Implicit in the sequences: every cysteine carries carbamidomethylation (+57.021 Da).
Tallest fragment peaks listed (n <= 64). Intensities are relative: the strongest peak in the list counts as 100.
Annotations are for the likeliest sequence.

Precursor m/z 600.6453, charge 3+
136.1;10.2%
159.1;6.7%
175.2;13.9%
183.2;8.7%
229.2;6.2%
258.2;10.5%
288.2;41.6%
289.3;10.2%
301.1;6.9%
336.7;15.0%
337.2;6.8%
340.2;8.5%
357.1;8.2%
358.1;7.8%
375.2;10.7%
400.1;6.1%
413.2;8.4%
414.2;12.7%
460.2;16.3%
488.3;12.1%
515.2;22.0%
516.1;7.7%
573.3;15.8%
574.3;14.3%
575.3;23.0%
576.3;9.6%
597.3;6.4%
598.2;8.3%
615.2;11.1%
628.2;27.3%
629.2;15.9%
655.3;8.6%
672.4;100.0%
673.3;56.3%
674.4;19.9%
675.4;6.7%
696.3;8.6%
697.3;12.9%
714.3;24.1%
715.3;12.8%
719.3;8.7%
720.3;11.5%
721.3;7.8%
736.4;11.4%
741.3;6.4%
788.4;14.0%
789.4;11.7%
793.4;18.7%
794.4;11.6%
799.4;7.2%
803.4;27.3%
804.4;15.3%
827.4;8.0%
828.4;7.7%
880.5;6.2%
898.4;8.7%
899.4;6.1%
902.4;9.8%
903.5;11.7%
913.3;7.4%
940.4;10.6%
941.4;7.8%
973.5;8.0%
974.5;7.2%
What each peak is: y1 (175.2) | b2 (258.2) | y5^2+ (288.2) | y6^2+ (336.7) | b3-NH3 (340.2) | b3 (357.1) | y3 (375.2) | y4 (488.3) | y5 (575.3) | y5 iso1 (576.3) | b5-H2O (597.3) | b5-NH3 (598.2) | b5 (615.2) | y6-NH3 (655.3) | y6 (672.4) | y6 iso1 (673.3) | b6-H2O (696.3) | b6-NH3 (697.3) | b6 (714.3) | b6 iso1 (715.3) | a7 (799.4) | y7 (803.4) | y7 iso1 (804.4) | b7 (827.4) | b8-H2O (880.5) | b8 (898.4) | b8 iso1 (899.4) | y8 (902.4) | y9 (973.5)
Proposed sequence: QEVEEVLAVMPSIAER (confidence 0.99)
Mods: none
Formula: C77H130N20O27S
Monoisotopic mass: 1798.9135 Da
Precursor mass error: +0.3 ppm
Matched intensity: 56%
Backbone bonds with an ion: 12 of 15
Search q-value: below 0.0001
Order not fixed by the main ion series: Q1-E2, A14-E15

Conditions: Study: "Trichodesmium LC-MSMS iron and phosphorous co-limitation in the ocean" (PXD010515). Sample source (organism): Trichodesmium erythraeum IMS101. Conditions of this sample: strain: IMS101. The peptides result from digestion with trypsin. Note that the instrument was Orbitrap Fusion. Expect fragment mass errors of up to 0.5 m/z.